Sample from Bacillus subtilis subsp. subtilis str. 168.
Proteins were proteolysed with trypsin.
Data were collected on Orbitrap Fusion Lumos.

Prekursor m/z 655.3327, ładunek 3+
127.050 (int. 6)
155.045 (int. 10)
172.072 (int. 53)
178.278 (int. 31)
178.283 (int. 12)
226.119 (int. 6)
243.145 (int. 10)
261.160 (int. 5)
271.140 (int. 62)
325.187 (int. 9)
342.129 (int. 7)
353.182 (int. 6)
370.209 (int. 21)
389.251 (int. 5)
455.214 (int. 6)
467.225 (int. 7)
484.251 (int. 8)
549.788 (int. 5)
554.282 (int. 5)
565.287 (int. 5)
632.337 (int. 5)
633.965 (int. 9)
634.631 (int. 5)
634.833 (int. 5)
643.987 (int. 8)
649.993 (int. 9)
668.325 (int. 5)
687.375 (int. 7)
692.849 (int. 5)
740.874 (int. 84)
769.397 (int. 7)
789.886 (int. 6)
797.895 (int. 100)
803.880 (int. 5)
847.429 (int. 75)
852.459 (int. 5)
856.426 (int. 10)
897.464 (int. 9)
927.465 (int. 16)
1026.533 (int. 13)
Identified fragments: {"389.251": "y3 +TLR", "632.337": "y6 +GAD", "769.397": "y7 +H", "856.426": "y8 +S", "927.465": "y9 +A", "1026.533": "y10 +V", "634.833": "y12^2+ +EI", "740.874": "y14^2+ +PD", "797.895": "y15^2+ +N", "847.429": "y16^2+ +V", "565.287": "y16^3+", "172.072": "b2 +GN", "271.140": "b3 +V", "370.209": "b4 +V", "484.251": "b5 +N", "155.045": "b2-17", "353.182": "b4-17", "467.225": "b5-17", "243.145": "a3", "342.129": "internal PDE", "455.214": "internal PDEI", "554.282": "internal PDEIV"}
Sequence: GNVVNPDEIVASHGADTLR (99%)
Molecular formula: C82H134N26O30
Precursor mass error: +0.2 ppm
Cleavages seen: 11 of 18
Protein match: Leucine--tRNA ligase (leuS, P36430)
Residues: 582-600
Organism: Bacillus subtilis
Observed mass: 1962.976 Da